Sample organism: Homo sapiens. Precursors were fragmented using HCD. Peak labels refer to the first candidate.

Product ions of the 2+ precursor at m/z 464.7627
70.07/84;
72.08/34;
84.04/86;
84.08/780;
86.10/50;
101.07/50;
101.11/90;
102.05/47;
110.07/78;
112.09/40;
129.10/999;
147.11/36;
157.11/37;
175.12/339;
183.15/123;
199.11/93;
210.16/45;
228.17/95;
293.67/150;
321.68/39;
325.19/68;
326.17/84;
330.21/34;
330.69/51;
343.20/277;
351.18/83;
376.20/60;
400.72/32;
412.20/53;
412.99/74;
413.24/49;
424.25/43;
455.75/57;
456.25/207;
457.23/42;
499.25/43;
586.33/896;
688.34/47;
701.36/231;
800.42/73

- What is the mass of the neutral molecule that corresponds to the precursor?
  927.511 Da, the result of (m/z minus 1.00728) times 2.

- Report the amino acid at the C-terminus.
  Arginine, R.

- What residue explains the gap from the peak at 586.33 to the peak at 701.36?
  Observed difference: 115.03. Matching residue: aspartate (D). Residue mass: 115.03.

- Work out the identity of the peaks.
  y5 586.33, immonium K-NH3 84.08, y1 175.12, b3 343.20, y6 701.36, prec-NH3++ 456.25, y5++ 293.67, b2 228.17, a1 101.11, b3-NH3 326.17, immonium P 70.07, y6++ 351.18, y7 800.42, b3-H2O 325.19, prec-H2O++ 455.75, b2-H2O 210.16, immonium R-NH3 112.09, y1-H2O 157.11, immonium V 72.08, y7++ 400.72

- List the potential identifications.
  {"KVDPAKDR": "95%"}

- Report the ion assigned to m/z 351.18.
  m/z: 351.18 | Ion: y6++ | Description: the last 6 residues (DPAKDR), charge 2+

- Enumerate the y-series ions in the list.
  y1, y5, y6 and y7.

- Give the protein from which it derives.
  Growth arrest-specific protein 7 (GAS7, O60861), residues 450 to 457.